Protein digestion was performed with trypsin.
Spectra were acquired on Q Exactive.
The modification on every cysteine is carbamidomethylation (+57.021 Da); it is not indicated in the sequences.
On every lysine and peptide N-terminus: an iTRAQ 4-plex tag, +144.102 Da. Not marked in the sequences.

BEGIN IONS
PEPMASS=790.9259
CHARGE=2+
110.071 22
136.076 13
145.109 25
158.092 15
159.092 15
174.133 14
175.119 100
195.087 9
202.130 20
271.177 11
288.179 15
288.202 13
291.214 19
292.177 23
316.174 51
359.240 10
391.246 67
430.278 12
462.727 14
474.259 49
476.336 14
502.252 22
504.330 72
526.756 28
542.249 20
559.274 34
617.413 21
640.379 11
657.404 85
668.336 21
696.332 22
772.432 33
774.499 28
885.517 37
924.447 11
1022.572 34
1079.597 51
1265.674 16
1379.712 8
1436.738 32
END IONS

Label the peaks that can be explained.
imm. H = 110.071 | whole tag = 145.109 | y1-NH3 = 158.092 | imm. W = 159.092 | a1 = 174.133 | y1 = 175.119 | internal GH = 195.087 | b1 = 202.130 | y2-NH3 = 271.177 | a2 = 288.179 | y2 = 288.202 | b2 = 316.174 | y3 = 359.240 | y4 = 430.278 | b7^2+ = 462.727 | a3 = 474.259 | b3 = 502.252 | b8^2+ = 526.756 | b4-NH3 = 542.249 | b4 = 559.274 | y6-NH3 = 640.379 | y6 = 657.404 | a5 = 668.336 | b5 = 696.332 | y7 = 772.432 | y8 = 885.517 | b7 = 924.447 | y9 = 1022.572 | y10 = 1079.597 | y11 = 1265.674 | y12 = 1379.712

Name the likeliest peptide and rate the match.
GNWGHLDQVAALR
Estimated probability: 99%
Not ruled out: nothing close

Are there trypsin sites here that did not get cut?
No, none.

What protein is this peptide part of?
Carboxylesterase 1D (Ces1d, Q8VCT4), residues 187 to 199.

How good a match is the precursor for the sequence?
Compared with the calculated m/z (790.9243), the error amounts to +2.0 ppm.